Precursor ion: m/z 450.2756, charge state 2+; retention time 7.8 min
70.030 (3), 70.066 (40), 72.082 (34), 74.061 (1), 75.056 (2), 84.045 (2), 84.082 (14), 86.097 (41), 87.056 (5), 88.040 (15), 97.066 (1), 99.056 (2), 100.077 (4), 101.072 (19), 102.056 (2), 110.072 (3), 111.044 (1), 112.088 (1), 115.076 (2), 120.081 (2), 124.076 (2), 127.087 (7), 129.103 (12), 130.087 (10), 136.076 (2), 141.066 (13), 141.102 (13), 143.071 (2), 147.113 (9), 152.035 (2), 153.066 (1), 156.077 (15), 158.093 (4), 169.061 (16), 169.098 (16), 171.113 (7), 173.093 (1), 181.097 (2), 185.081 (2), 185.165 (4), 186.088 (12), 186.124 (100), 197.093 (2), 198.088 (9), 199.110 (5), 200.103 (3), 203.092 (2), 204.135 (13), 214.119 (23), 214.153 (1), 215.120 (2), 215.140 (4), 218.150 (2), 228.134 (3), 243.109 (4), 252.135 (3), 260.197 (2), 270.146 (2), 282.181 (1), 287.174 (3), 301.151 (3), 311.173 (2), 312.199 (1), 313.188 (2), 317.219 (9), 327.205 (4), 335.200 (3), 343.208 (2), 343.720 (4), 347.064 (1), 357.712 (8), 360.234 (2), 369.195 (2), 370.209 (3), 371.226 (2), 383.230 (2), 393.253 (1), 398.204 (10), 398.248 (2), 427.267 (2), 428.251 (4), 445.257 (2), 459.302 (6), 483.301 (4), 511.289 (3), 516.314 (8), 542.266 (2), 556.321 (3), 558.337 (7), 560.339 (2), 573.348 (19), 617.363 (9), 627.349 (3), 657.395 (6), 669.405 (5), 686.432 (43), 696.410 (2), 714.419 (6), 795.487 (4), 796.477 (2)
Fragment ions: y1 +K at 147.11; y2 +G at 204.14; y3 +R at 360.23; y4 +V at 459.30; y5 +N at 573.35; y5²⁺ at 287.17; y6 +L at 686.43; y6²⁺ at 343.72; y7²⁺ +V at 393.25; b2 +NV at 214.12; b3 +L at 327.21; b6 +NVR at 696.41; y1-H2O at 129.10; y1-NH3 at 130.09; y3-NH3 at 343.21; y5-NH3 at 556.32; y6-NH3 at 669.41; b2-NH3 at 197.09; a1 at 87.06; a2 at 186.12; int. LN at 228.13; int. LNVR at 483.30; imm(V) at 72.08; imm(K-NH3) at 84.08; imm(L/I) at 86.10; imm(R-NH3) at 112.09
Call: NVLNVRGK
Chance of being right: 99%
Mods: none
Calculated monoisotopic mass: 898.5348 Da
Intensity explained: 50%
Backbone bonds with an ion: 7 of 7
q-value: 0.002
Precursor neutral mass: 898.537 Da

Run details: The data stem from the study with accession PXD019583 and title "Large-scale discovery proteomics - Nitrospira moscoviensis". Organism: Nitrospira moscoviensis. Experimental condition: strain: M-1; genome: NZ_CP011801.1; material: cells; medium: NOB mineral salts medium with nitrite; setting: membrane bioreactor, steady state; extract: membrane protein fraction (DDM solubilised). Proteins were proteolysed with trypsin. MS/MS acquired on Q Exactive.